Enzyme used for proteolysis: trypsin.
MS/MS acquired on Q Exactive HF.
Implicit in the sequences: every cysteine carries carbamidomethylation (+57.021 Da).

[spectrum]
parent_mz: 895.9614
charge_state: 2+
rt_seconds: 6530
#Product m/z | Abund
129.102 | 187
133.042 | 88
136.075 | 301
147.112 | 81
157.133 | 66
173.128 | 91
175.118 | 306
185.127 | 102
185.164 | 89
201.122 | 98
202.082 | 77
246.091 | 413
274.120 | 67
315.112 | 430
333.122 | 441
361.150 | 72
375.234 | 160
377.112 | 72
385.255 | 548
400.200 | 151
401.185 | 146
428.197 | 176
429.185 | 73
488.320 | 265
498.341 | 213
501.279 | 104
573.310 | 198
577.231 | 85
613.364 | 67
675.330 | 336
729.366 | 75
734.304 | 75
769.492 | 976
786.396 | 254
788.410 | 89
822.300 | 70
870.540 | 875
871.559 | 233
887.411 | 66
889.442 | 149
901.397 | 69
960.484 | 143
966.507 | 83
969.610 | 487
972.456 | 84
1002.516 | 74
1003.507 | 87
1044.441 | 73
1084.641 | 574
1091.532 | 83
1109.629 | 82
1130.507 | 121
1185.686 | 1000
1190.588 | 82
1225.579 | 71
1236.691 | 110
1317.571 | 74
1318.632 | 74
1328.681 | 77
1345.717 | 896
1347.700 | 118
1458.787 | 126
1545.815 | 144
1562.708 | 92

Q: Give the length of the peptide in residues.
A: 16 residues long.

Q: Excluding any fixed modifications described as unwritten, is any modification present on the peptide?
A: None.

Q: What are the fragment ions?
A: 175.118 y1 +R; 375.234 y3 +LS; 488.320 y4 +I; 769.492 y7 +PAI; 870.540 y8 +T; 969.610 y9 +V; 1084.641 y10 +D; 1185.686 y11 +T; 1345.717 y12 +C; 1458.787 y13 +L; 1545.815 y14 +S; 246.091 b2 +MN; 333.122 b3 +S; 822.300 b7; 1328.681 y12-17; 315.112 b3-18; 428.197 b4-18; 429.185 b4-17; 157.133 internal AI-28; 173.128 internal SL-28; 185.127 internal AI; 201.122 internal SL; 202.082 internal NS; 274.120 internal LC; 377.112 internal CTD; 133.042 immonium C(cam)

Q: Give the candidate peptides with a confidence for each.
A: MNSLCTDVTPAIILSR (prob. 99%)

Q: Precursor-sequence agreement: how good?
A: By calculation the m/z is 895.9606, which means an error of +0.9 ppm.

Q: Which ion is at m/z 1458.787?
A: The ion y13 gives the peak at m/z 1458.787; it corresponds to the last 13 residues (LCTDVTPAIILSR), charge 1+.